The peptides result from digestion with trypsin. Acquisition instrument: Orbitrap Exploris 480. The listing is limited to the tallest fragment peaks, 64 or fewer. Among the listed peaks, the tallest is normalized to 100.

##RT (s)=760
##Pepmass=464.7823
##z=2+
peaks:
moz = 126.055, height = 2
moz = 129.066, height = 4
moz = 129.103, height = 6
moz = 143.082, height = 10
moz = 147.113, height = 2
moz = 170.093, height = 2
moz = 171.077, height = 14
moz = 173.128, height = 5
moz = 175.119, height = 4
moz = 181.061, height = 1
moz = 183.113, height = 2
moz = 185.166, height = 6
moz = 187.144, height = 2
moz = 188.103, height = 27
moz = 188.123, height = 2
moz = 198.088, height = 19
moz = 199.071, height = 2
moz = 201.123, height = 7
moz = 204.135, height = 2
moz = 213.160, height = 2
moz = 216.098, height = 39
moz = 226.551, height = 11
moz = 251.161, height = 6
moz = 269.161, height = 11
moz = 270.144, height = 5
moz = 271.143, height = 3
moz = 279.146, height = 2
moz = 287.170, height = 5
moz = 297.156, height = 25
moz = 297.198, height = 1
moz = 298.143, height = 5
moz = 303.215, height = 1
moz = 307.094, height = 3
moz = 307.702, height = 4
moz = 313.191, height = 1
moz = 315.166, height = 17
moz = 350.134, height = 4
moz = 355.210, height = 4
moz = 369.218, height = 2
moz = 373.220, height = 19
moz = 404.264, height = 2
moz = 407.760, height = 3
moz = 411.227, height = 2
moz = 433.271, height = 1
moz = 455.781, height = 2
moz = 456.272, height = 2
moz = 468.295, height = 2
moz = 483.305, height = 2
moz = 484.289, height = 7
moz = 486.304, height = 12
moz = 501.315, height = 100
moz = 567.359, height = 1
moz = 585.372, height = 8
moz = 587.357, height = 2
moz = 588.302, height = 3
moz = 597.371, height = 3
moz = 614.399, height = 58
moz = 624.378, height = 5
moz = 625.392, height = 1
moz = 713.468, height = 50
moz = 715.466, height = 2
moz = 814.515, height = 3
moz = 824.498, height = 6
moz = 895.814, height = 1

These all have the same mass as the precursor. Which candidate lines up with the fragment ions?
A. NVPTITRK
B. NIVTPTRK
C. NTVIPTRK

C, which is NTVIPTRK.

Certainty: 0.99
Ions assigned:
129.103 → y1-H2O
147.113 → y1
173.128 → int TV-CO
183.113 → int TV-H2O
185.166 → int VI-CO
188.103 → a2
198.088 → b2-H2O
199.071 → b2-NH3
201.123 → int TV
213.160 → int VI
216.098 → b2
251.161 → y4 2+
287.170 → a3
297.156 → b3-H2O
298.143 → b3-NH3
303.215 → y2
307.702 → y5 2+
315.166 → b3
355.210 → int PTR
404.264 → y3
407.760 → y7 2+
411.227 → b4-NH3
455.781 → parent-H2O 2+
456.272 → parent-NH3 2+
468.295 → int IPTR
483.305 → y4-H2O
484.289 → y4-NH3
501.315 → y4
597.371 → y5-NH3
614.399 → y5
713.468 → y6
814.515 → y7